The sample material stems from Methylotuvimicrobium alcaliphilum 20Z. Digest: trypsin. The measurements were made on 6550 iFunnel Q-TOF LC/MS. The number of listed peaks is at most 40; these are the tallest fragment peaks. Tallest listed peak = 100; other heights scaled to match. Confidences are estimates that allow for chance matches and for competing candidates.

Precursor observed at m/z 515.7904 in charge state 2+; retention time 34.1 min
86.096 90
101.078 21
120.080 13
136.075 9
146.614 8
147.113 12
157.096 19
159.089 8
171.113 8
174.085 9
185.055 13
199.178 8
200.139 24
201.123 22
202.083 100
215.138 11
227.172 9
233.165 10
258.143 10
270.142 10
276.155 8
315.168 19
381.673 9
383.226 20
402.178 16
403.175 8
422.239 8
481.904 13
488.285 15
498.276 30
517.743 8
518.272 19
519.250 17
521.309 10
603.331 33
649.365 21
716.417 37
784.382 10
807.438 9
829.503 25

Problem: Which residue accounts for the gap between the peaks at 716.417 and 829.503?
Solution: Here the gap is 113.086, a match for leucine or isoleucine (L/I) with its residue mass of 113.084.

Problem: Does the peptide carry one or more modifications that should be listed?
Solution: No, there is none to report.

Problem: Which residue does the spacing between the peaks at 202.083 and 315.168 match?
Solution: The distance between the peaks is 113.085, which fits the residue mass of leucine or isoleucine (L/I), 113.084.

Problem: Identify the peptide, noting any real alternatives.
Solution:
1. SNIIDVLEK (confident)

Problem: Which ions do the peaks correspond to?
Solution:
b2: 202.08
imm(L/I): 86.10
y6: 716.42
y5: 603.33
y7: 829.50
b3: 315.17
b2-NH3: 185.06
y1: 147.11
y2-H2O: 258.14
a2: 174.09
y2: 276.16

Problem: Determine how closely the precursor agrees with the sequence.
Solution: theoretical_mz=515.7926; error=-4.2 ppm.

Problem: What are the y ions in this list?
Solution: y1, y2, y5, y6 and y7.

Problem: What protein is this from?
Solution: Large ribosomal subunit protein bL19 (rplS, G4T228), residues 2 to 10.